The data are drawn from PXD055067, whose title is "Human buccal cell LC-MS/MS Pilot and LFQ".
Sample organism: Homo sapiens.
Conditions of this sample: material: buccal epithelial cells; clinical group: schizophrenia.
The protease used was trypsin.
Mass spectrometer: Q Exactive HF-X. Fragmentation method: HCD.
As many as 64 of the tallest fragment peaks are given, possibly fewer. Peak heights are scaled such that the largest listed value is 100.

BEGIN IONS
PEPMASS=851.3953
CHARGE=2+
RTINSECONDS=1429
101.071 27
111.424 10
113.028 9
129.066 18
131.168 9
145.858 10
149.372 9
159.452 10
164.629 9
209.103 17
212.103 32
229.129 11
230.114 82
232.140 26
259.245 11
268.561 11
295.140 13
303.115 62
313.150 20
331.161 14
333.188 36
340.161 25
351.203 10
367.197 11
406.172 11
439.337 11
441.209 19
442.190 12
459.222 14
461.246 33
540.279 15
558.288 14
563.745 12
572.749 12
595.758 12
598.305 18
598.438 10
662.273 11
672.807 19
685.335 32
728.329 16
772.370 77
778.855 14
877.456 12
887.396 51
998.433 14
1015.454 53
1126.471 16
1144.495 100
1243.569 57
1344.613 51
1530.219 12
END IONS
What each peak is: {"101.071": "a2", "129.066": "b2", "212.103": "b3-H2O", "230.114": "b3", "232.140": "y2", "313.150": "internal-TQT-H2O", "331.161": "internal-TQT", "333.188": "y3", "340.161": "b4-H2O", "441.209": "b5-H2O", "442.190": "b5-NH3", "459.222": "b5", "461.246": "y4", "540.279": "b6-H2O", "558.288": "b6", "563.745": "y10-H2O++", "572.749": "y10++", "598.305": "y5", "672.807": "y12++", "685.335": "y6", "728.329": "y13-NH3++", "772.370": "y7", "778.855": "y14-NH3++", "887.396": "y8", "998.433": "y9-NH3", "1015.454": "y9", "1144.495": "y10", "1243.569": "y11", "1344.613": "y12"}
Rank 1: GATQTVEQDSSHQTGR, 99%
Modifications: none | Elemental formula: C66H108N24O29 | Calculated mass: 1700.7714 Da | Explained intensity: 75% | Bond coverage: 13 of 15 | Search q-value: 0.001 | From protein: Cornulin (CRNN, Q9UBG3) | Position in protein: 237-252 | Organism: Homo sapiens | Observed mass: 1700.776 Da | Cleavage: one end was not made by the enzyme